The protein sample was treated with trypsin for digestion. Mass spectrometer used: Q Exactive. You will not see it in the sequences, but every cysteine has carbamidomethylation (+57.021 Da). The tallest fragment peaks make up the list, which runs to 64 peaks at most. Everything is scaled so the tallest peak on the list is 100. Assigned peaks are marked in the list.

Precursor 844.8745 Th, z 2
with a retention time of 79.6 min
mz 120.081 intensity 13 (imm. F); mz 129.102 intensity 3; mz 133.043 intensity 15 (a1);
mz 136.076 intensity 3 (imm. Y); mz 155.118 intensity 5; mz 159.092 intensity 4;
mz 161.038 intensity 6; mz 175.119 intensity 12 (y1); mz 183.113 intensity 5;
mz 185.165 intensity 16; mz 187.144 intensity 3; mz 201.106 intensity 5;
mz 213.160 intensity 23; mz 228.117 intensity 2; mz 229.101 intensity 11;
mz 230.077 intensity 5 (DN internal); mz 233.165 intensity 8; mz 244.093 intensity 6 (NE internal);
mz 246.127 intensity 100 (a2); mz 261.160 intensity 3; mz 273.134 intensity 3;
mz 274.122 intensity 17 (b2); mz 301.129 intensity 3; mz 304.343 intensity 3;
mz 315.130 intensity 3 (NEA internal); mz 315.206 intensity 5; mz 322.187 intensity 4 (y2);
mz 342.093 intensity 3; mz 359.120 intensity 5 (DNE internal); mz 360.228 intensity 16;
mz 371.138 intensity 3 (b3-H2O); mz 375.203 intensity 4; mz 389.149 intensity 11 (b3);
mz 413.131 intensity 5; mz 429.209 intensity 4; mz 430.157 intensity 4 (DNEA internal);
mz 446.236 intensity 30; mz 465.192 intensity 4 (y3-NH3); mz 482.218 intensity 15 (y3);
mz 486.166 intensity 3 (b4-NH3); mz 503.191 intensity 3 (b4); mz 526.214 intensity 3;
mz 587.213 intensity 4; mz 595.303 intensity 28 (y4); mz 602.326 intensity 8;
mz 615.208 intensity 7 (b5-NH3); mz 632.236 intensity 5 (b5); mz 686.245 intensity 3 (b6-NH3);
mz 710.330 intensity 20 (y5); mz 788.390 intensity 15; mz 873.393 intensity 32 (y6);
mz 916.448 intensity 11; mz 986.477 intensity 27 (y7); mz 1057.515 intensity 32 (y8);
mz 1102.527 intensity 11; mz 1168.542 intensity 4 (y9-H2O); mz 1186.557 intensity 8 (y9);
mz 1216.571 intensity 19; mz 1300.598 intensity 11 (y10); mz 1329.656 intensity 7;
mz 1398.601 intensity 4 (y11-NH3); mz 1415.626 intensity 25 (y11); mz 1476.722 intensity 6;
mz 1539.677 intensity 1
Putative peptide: CIDNEALYDICFR
Posterior probability: 0.99
Next best: -
Mods: only the fixed ones; Elemental formula: C72H109N19O24S2; Monoisotopic mass: 1687.7334 Da; Precursor error: +0.6 ppm; Intensity explained: 63%; Bonds covered: 11 of 12; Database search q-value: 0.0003; Measured neutral mass: 1687.734 Da; Peptide ends: one end was not made by the enzyme; Residues the ladder does not order: C1-I2